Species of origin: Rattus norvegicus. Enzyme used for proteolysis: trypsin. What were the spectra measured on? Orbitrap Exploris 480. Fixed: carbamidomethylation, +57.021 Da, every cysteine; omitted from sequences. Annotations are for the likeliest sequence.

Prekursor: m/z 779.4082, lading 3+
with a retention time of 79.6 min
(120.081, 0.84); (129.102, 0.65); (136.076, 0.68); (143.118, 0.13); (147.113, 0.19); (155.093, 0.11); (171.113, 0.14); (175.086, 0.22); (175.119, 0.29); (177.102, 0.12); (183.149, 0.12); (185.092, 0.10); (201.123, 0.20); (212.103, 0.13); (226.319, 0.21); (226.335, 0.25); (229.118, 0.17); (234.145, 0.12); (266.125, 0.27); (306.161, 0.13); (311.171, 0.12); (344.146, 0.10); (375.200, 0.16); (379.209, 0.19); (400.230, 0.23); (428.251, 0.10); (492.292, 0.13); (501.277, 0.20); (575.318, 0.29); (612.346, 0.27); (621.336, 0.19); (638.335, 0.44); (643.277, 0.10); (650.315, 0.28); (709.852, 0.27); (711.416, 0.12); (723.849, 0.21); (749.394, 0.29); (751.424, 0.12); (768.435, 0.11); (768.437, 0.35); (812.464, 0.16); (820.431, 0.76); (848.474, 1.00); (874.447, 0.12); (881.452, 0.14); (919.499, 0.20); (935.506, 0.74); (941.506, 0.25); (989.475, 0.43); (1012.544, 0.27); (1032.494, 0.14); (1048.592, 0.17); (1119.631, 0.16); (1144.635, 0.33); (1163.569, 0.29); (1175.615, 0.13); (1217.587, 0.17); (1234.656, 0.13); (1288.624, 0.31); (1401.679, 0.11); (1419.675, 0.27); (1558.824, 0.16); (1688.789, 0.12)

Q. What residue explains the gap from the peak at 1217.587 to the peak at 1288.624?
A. The gap is 71.037, which matches alanine (A), residue mass 71.037.

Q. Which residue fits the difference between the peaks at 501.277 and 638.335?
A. The gap equals 137.058 and corresponds to histidine (H), which has a residue mass of 137.059.

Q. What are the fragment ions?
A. 175.119 -> y1, 400.230 -> y3, 501.277 -> y4, 638.335 -> y5, 751.424 -> y6, 848.474 -> y7, 935.506 -> y8, 1048.592 -> y9, 1119.631 -> y10, 1234.656 -> y11, 881.452 -> y16^2, 428.251 -> b4, 575.318 -> b5, 874.447 -> b8, 989.475 -> b9, 1217.587 -> b11, 1288.624 -> b12, 344.146 -> int DLD, 643.277 -> int PMADLD, 120.081 -> Imm-F

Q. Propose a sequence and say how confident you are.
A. KGIEFPMADLDALSPIHTPQR, 99%
Likely co-fragmented peptide: HQILEQAVEDYAETVHQLSK (3+, m/z 780.06): 147.113 -> y1, 234.145 -> y2, 266.125 -> b2, 379.209 -> b3, 492.292 -> b4, 612.346 -> y5, 621.336 -> b5, 711.416 -> y6, 749.394 -> b6, 812.464 -> y7, 820.431 -> b7, 919.499 -> b8, 941.506 -> y8, 1012.544 -> y9, 1163.569 -> b10, 1419.675 -> y12